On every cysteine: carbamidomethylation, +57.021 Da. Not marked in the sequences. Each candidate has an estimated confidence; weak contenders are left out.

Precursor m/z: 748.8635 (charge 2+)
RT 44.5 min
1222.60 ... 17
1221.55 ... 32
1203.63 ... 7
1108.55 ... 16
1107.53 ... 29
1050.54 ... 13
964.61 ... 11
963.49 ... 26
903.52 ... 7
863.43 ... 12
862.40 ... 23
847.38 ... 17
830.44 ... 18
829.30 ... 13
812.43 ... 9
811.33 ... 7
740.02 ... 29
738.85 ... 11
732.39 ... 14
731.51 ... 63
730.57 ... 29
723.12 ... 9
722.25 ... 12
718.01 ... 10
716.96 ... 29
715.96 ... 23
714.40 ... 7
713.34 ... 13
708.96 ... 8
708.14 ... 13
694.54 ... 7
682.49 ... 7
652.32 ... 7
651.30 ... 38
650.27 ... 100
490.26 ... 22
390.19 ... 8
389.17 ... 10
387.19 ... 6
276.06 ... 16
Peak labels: 389.17 (y3), 490.26 (y4), 650.27 (y5), 862.40 (y7), 963.49 (y8), 1050.54 (y9), 1107.53 (y10), 1221.55 (y11), 847.38 (b8), 829.30 (b8-H2O), 276.06 (b2 or y2), 740.02 (precursor-H2O++), 651.30 (y5 13C), 863.43 (y7 13C), 964.61 (y8 13C), 1108.55 (y10 13C), 1222.60 (y11 13C)
Proposed sequence: M(ox)QNGSTLVCTLTR, probability 0.99
Modified residues: oxidation on M1; Elemental formula: C59H105N19O22S2; Monoisotopic mass: 1495.7123 Da; Intensity explained: 57%; Bonds covered: 8 of 12; Protein match: Methylcytosine dioxygenase TET2 (TET2, Q6N021); Organism: Homo sapiens; Peptide ends: one end was not made by the enzyme; Order not fixed by the main ion series: M1-Q2, L7-V8, L11-R13

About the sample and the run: The material is from Homo sapiens. The proteins had been digested by trypsin. Spectra were recorded on LTQ Orbitrap Elite using CID fragmentation. Low-resolution MS/MS; allow 0.5 m/z on fragment masses.